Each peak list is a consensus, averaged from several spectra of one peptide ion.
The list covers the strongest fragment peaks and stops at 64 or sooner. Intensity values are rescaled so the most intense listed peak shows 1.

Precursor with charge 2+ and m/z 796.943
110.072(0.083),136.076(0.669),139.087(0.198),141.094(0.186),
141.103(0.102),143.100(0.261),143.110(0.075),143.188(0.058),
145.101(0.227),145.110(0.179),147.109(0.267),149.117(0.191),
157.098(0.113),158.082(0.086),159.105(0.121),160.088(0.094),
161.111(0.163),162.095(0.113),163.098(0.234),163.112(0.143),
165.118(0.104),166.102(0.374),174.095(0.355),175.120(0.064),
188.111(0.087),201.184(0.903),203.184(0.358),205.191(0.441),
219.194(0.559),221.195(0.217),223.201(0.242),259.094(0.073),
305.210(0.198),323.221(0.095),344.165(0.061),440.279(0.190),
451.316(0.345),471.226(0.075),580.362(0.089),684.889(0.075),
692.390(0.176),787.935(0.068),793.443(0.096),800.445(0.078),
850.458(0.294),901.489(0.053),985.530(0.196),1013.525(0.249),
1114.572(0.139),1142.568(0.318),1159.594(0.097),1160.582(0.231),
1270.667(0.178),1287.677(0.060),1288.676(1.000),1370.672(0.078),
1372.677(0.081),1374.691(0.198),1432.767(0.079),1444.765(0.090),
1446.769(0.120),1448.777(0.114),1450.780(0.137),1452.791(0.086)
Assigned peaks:
451.316  y1+
580.362  y2+
800.445  y4+
901.489  y5+
692.390  b3+
793.443  b4+
850.458  b5+
1013.525  b6+
1142.568  b7+
985.530  a6+
1114.572  a7+
787.935  parent-H2O++
136.076  Y immonium
305.210  tag ion
Sequences that fit:
- (itraq8)-Q(pyro)LYTGYEK(itraq8), 0.99
Calculated monoisotopic mass: 1591.8707 Da
Explained intensity: 23%
Protein match: Citrate synthase (gltA, P0ABH7)
Residues whose order the peaks leave open: Q1-Y3

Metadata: The sample was taken from Escherichia coli. Precursor fragmentation: HCD.